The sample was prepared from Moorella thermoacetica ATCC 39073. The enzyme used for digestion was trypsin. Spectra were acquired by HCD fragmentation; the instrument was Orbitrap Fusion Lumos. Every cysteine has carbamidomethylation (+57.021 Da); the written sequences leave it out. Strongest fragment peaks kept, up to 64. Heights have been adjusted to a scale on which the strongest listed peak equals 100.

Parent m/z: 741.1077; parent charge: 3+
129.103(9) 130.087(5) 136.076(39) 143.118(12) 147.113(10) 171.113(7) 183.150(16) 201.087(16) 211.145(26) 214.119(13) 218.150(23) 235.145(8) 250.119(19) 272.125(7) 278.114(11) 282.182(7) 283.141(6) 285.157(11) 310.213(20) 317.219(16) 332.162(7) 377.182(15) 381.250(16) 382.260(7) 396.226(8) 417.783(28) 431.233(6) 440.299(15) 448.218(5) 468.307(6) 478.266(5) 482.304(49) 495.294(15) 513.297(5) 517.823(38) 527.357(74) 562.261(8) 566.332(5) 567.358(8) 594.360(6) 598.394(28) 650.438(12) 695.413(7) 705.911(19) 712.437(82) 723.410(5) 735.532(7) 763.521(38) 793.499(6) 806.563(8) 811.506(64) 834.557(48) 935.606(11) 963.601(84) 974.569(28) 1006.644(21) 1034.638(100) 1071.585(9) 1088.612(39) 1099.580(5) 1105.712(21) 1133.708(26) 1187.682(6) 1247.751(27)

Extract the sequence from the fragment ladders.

Taking the precursor at m/z 741.1077 with its charge of 3+, we get a neutral mass of 2220.301 Da.

y series read C-terminus first; origin at water plus a proton (19.018):
y1 147.113: +128.095 = K
y2 218.150: +71.037 = A
y3 317.219: +99.069 = V
y5 527.357: +210.138 = a mass that would fit L/I + P
y6 598.394: +71.037 = A
y7 712.437: +114.043 = N
y8 811.506: +99.069 = V
y9 974.569: +163.063 = Y
y10 1088.612: +114.043 = N
y11 1187.682: +99.070 = V
From the last y ion to the whole peptide (MH+): 1033.63 = a gap that this step does not resolve

b series read N-terminus first; origin at a proton (1.007):
b2 171.113: +170.106 = a mass that would fit A + V, or G + L/I
b4 440.299: +269.186 = a mass that would fit L/I + R
b6 650.438: +210.139 = a mass that would fit L/I + P
b7 763.521: +113.083 = L/I
b8 834.557: +71.036 = A
b9 963.601: +129.044 = E
b10 1034.638: +71.037 = A
b11 1133.708: +99.070 = V
b12 1247.751: +114.043 = N

Putting the steps together: {170.106}{269.186}{210.139}LAEAVNYVNA{210.138}VAK. This is not a full sequence. Mass does not tell L from I, so L stands for either.

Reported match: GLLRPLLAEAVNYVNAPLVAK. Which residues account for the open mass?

170.106 Da is GL, whose residues add up to 170.106.
269.186 Da is LR, whose residues add up to 269.185.
210.139 Da is PL, whose residues add up to 210.137.
210.138 Da is PL, whose residues add up to 210.137.
The whole peptide comes to 2220.299 Da, against 2220.301 measured.

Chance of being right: 0.99
Marked peaks:
mz,ion
1034.64,b10
963.60,b9
712.44,y7
527.36,y5
811.51,y8
482.30,b9++
834.56,b8
136.08,Imm-Y
1088.61,y10
763.52,b7
517.82,b10++
598.39,y6
974.57,y9
417.78,b8++
1247.75,b12
1133.71,b11
211.15,PL internal
218.15,y2
1105.71,a11
1006.64,a10
310.21,PLV internal
250.12,NY-CO internal
705.91,b13++
183.15,PL-CO internal
381.25,APLV internal
317.22,y3
201.09,AE internal
440.30,b4
377.18,VNY internal
214.12,VN internal
650.44,b6
143.12,a2
285.16,AVN internal
278.11,NY internal
935.61,a9
147.11,y1
129.10,y1-H2O
1071.59,y10-NH3
396.23,NAPL internal
806.56,a8
567.36,b11++
382.26,b7++
695.41,y7-NH3
272.13,AEA internal
282.18,APL internal
171.11,b2
283.14,NAP internal
1187.68,y11
448.22,AVNY internal
130.09,y1-NH3